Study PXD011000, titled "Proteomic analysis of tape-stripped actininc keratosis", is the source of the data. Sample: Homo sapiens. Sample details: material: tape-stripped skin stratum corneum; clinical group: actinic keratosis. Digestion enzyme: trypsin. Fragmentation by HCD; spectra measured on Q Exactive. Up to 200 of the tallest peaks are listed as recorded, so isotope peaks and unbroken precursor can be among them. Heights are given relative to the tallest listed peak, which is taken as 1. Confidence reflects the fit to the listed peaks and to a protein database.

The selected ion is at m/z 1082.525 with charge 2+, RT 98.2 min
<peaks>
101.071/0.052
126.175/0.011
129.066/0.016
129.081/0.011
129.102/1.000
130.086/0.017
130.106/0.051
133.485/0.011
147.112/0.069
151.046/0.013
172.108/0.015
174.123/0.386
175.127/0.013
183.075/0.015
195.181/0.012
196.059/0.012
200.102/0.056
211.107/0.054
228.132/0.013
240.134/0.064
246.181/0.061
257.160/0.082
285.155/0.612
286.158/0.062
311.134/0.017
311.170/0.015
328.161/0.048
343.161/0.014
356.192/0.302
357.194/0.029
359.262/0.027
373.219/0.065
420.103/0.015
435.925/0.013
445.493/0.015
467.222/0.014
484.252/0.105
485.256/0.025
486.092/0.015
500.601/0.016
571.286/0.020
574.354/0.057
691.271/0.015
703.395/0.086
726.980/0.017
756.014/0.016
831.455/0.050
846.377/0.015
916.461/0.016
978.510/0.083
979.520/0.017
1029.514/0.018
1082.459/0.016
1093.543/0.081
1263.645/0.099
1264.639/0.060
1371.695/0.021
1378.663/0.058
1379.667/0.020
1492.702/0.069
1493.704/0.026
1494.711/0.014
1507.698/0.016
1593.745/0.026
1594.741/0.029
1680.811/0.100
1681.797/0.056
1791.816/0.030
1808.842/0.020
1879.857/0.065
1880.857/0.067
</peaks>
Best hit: [Carbamidomethyl]-VQAQSTNDGLDFQESQLVK
ID confidence: 70%
Peak identities: 129.102 a1+, 285.155 b2+, 356.192 b3+, 484.252 b4+, 1680.811 y15+, 1263.645 y11+, 703.395 y6+, 978.510 y8+, 257.160 a2+, 1093.543 y9+, 147.112 y1+, 1492.702 y13+, 286.158 b2+ isotope, 246.181 y2+, 1264.639 y11+ isotope, 1378.663 y12+, 574.354 y5+, 200.102 internal QA, 101.071 Imm-Q, 130.106 a1+ isotope, 831.455 y7+, 328.161 internal QAQ, 1791.816 y16-NH3+, 357.194 b3+ isotope, 1594.741 y14+ isotope, 359.262 y3+, 1493.704 y13+ isotope, 1593.745 y14+, 485.256 b4+ isotope, 1379.667 y12+ isotope, 571.286 b5+, 1808.842 y16+, 130.086 y1-NH3+, 979.520 y8+ isotope, 172.108 internal QA-CO, 1494.711 y13+ 2nd isotope, 467.222 b4-NH3+